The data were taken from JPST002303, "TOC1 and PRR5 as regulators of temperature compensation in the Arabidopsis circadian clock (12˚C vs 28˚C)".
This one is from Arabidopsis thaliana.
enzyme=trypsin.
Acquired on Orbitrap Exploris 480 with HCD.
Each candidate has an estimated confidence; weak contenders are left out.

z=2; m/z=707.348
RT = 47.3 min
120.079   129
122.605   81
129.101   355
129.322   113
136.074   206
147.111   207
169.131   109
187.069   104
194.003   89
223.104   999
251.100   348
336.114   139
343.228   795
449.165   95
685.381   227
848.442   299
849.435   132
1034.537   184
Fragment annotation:
y1	147.111
y3	343.228
y7	685.381
y8	848.442
y10	1034.537
b2	251.100
y1-H2O	129.101
b4-H2O	449.165
a2	223.104
int(DA)	187.069
int(YGD)	336.114
imm Y	136.074
Best candidate: SYESVYGDAVPVK
Posterior probability: 0.99
Alternatives: none found
Mods: none
Calculated mass: 1412.6824 Da
Backbone bonds with an ion: 6 of 12
Protein match: Proteasome subunit alpha type-3 (PAG1, O23715)
Residues: 98-110
Taxon: Arabidopsis thaliana
Order not fixed by the main ion series: S1-Y2, S4-V5, G7-V10, P11-V12